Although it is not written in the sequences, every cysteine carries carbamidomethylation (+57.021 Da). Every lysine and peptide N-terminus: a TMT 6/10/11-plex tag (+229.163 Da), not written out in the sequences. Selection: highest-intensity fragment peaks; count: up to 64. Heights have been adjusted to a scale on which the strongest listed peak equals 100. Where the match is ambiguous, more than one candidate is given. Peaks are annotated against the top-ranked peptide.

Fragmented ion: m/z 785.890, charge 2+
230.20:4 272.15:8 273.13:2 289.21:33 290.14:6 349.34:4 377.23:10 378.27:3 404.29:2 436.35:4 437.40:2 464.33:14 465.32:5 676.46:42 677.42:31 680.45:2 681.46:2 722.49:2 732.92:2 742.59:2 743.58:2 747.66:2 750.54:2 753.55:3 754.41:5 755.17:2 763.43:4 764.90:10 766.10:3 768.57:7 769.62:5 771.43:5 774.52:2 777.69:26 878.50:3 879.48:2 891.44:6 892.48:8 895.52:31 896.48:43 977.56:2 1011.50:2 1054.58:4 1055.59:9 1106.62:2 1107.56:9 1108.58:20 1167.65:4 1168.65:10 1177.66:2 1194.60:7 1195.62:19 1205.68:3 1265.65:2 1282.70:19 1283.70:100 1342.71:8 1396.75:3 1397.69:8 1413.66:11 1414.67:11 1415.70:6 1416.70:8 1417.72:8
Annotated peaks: y2 +NR = 289.21; y3 +D = 404.29; y7 = 895.52; y9 +PD = 1107.56; y10 +S = 1194.60; b1 +F = 377.23; b2 +S = 464.33; b4 +PD = 676.46; b5 +S = 763.43; b6 +Q = 891.44; b7 +Y = 1054.58; b8 +I = 1167.65; b9 +D = 1282.70; b10 +N = 1396.75; y2-NH3 = 272.15; y7-NH3 = 878.50; b9-NH3 = 1265.65; a1 = 349.34; a2 = 436.35; precursor-NH3(2+) = 777.69; b1 13C = 378.27; b2 13C = 465.32; y7-NH3 13C = 879.48
Potential peptides:
1. FSPDSQYIDNR (99%)
Elemental formula: C66[13C]4H104N17[15N]O23 | Backbone bonds with an ion: 9 of 10 | From protein: Partitioning defective 3 homolog (PARD3, Q8TEW0) | Position in protein: 382-392 | Species: Homo sapiens | Order taken from the database: P3-D4

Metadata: Sample origin: Homo sapiens. Peptides were generated by digestion with trypsin. Data were collected with CID fragmentation on Orbitrap Fusion Lumos. Fragments were measured at unit resolution, so match them within 0.5 m/z.